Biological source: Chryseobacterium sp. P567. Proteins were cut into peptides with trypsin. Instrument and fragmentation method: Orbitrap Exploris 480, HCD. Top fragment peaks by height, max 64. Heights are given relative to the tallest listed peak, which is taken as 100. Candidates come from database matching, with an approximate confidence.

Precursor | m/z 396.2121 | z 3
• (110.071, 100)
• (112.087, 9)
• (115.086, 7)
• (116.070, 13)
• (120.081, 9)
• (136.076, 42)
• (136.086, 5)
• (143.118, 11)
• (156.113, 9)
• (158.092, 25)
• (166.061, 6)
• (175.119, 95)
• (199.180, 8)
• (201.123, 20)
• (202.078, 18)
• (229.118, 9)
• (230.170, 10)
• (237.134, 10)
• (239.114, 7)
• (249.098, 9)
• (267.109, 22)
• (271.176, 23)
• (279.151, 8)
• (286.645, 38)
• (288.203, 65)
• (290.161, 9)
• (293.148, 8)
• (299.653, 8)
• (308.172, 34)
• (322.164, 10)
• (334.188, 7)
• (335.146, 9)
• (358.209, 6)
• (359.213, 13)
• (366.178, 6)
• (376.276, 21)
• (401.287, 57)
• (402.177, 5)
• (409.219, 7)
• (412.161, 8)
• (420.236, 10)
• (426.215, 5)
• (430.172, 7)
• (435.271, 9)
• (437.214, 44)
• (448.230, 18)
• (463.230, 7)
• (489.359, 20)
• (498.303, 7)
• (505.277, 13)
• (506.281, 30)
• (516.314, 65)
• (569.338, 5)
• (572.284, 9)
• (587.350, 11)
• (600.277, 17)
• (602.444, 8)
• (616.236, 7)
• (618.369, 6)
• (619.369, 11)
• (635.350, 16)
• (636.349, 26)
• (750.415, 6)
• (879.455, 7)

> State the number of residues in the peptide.
Residue count: 10.

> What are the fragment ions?
175.119 → y1 +R
288.203 → y2 +L
401.287 → y3 +L
516.314 → y4 +D
587.350 → y5 +A
750.415 → y6 +Y
879.455 → y7 +E
308.172 → b3 +AVH
437.214 → b4 +E
600.277 → b5 +Y
158.092 → y1-NH3
271.176 → y2-NH3
498.303 → y4-H2O
569.338 → y5-H2O
290.161 → b3-H2O
143.118 → a2
409.219 → a4
572.284 → a5
201.123 → DL-CO internal
229.118 → DL internal
237.134 → VH internal
239.114 → HE-CO internal
249.098 → HE-H2O internal
267.109 → HE internal
366.178 → VHE internal
412.161 → HEY-H2O internal
430.172 → HEY internal
110.071 → immonium H
112.087 → immonium R-NH3
136.076 → immonium Y

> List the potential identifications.
AVHEYADLLR 0.99

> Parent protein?
Glutamine synthetase type III (EG352_15860, A0A1Z3W6N5, Chryseobacterium indologenes), residues 380 to 389; number of other genes with the same peptide: 2.

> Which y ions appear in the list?
y1, y2, y3, y4, y5, y6 and y7.

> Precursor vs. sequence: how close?
Theory gives m/z 396.2120; the error is then +0.2 ppm.

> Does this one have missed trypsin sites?
It has none.